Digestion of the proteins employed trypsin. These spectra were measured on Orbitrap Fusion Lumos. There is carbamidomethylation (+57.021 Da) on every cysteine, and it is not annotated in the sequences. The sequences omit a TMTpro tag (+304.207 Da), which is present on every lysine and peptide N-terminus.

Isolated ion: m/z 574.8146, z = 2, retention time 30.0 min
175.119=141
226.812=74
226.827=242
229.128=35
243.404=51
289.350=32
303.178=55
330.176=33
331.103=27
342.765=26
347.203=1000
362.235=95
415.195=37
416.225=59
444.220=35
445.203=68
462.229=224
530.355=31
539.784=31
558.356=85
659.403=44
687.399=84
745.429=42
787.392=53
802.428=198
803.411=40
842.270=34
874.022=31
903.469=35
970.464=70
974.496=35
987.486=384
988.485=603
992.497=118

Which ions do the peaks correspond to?
y1 175.12
y3 347.20
y4 462.23
y7 787.39
b1 362.24
b3 558.36
b4 687.40
b5 802.43
b6 903.47
y2-NH3 229.13
y3-NH3 330.18
y4-H2O 444.22
y4-NH3 445.20
a4 659.40

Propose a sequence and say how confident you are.
GPVEN(deam)TAR
Confidence: 0.99

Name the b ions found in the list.
b1, b3, b4, b5 and b6.

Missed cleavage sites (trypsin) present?
No.

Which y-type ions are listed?
y1, y3, y4 and y7.

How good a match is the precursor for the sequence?
The theoretical m/z is 574.8152, which gives an error of -1.0 ppm.